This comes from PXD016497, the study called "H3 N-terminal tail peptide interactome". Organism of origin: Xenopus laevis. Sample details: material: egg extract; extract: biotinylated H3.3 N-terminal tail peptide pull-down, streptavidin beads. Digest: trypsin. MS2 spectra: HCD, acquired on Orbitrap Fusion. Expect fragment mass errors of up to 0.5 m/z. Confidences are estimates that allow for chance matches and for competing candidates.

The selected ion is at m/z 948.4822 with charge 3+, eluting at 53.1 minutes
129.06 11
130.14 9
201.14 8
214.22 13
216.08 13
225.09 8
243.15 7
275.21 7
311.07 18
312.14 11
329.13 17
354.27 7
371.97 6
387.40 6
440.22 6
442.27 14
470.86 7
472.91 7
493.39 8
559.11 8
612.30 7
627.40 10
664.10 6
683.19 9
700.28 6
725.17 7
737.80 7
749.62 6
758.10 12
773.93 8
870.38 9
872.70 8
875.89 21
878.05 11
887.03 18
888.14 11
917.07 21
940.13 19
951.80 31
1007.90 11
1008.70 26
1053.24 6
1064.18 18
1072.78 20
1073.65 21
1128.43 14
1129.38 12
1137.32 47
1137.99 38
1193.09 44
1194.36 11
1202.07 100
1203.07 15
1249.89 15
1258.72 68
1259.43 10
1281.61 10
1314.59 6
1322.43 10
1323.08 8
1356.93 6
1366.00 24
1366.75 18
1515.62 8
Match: ISQLEEELEEEQGNTELVNDRLKK
Chance of being right: 0.99
Elemental formula: C119H199N33O47; Matched intensity: 40%; Backbone bonds with an ion: 13 of 23; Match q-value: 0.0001; Taxon: Xenopus laevis; Precursor neutral mass: 2842.425 Da
Ion assignments: 275.21: y2, 387.40: y6++, 872.70: y7, 493.39: y8++, 887.03: y15++, 951.80: y16++, 1007.90: y17++, 1072.78: y18++, 1137.32: y19++, 1202.07: y20++, 1322.43: y22++, 1366.00: y23++, 201.14: b2, 329.13: b3, 442.27: b4, 700.28: b6, 129.06: y1-H2O, 878.05: y15-H2O++, 311.07: b3-H2O, 683.19: b6-NH3, 758.10: y13++ or b13++